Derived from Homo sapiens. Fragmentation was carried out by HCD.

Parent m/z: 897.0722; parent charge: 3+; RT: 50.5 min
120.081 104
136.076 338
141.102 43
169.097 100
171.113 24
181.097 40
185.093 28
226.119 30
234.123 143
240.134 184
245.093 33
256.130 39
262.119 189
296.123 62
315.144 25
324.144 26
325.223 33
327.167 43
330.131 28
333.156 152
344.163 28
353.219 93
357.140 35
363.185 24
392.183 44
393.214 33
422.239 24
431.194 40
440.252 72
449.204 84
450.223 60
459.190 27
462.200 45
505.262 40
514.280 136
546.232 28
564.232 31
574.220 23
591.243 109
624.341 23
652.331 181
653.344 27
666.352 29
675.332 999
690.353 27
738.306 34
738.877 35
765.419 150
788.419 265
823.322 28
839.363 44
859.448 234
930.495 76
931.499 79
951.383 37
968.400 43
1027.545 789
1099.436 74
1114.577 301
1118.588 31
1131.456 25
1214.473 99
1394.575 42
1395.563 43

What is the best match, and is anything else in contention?
NFAEEFTEMDPTYSPAALPQSSEK [99%]

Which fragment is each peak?
* 675.332 = y6
* 1027.545 = y10
* 136.076 = imm(Y)
* 1114.577 = y11
* 788.419 = y7
* 859.448 = y8
* 262.119 = b2
* 240.134 = int PAA
* 333.156 = b3
* 234.123 = a2
* 514.280 = y10^2
* 591.243 = b5
* 120.081 = imm(F)
* 169.097 = int PA
* 1214.473 = b10
* 353.219 = int PAAL
* 449.204 = int PTYS
* 931.499 = y9 iso1
* 930.495 = y9
* 1099.436 = b9
* 450.223 = y4
* 462.200 = b4
* 839.363 = b7
* 327.167 = int SPAA
* 141.102 = int PA-28
* 968.400 = b8
* 1395.563 = b12-17
* 1394.575 = b12-18
* 505.262 = y10-18^2
* 256.130 = int SPA
* 951.383 = b8-17
* 738.306 = b6
* 245.093 = b2-17
* 226.119 = int PQ
* 185.093 = int SP
* 330.131 = int AEE
* 315.144 = b3-18
* 363.185 = y3
* 574.220 = b5-17